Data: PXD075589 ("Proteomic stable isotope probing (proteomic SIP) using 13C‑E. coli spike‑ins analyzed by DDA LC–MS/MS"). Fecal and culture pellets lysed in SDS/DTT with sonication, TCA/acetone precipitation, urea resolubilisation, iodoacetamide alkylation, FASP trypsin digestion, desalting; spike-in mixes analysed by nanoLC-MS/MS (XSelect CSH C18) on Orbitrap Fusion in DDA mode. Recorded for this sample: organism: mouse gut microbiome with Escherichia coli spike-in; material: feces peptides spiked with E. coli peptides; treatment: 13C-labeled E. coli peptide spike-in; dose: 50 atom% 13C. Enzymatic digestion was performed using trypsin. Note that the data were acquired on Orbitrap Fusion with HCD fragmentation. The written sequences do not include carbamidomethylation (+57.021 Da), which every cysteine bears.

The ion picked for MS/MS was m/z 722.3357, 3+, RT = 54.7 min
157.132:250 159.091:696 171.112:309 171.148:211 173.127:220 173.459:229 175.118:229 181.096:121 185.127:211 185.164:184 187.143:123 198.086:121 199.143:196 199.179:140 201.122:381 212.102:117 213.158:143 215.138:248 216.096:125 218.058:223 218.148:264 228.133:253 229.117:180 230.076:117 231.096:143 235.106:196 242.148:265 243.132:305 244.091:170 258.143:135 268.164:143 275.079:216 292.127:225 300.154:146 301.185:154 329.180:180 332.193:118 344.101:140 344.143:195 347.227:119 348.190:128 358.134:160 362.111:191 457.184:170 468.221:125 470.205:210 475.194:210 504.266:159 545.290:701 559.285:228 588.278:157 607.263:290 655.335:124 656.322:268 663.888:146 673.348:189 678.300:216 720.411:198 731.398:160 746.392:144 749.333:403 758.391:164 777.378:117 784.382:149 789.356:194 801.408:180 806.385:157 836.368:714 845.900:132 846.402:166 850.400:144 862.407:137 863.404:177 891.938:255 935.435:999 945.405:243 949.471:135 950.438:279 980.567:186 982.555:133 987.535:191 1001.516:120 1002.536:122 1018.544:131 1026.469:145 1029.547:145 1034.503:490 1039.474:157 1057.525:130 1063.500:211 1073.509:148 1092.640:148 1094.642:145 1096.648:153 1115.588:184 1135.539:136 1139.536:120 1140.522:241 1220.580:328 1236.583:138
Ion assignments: 159.091 = Imm-W; 218.058 = b2; 258.143 = internal-GSL; 275.079 = b3; 329.180 = internal-VSAA; 344.101 = b4-H2O; 358.134 = internal-NDQ; 362.111 = b4; 457.184 = b5-H2O; 468.221 = y8^2; 470.205 = y3; 475.194 = b5; 588.278 = b6; 607.263 = y4; 678.300 = y5; 749.333 = y6; 789.356 = y13^2; 836.368 = y7; 845.900 = y14^2; 846.402 = y14^2 13C; 935.435 = y8; 945.405 = b9; 1034.503 = y9; 1220.580 = y10
Peptide: CGGSLINDQWVVSAAHCYK (0.99)
Formula: C93H141N27O29S2 | Calculated monoisotopic mass: 2163.9830 Da | Mass error: +1.1 ppm | Matched intensity: 33% | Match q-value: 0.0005 | Cleavage: one end was not made by the enzyme | Order taken from the database: C1-G2, N7-Q9, C17-K19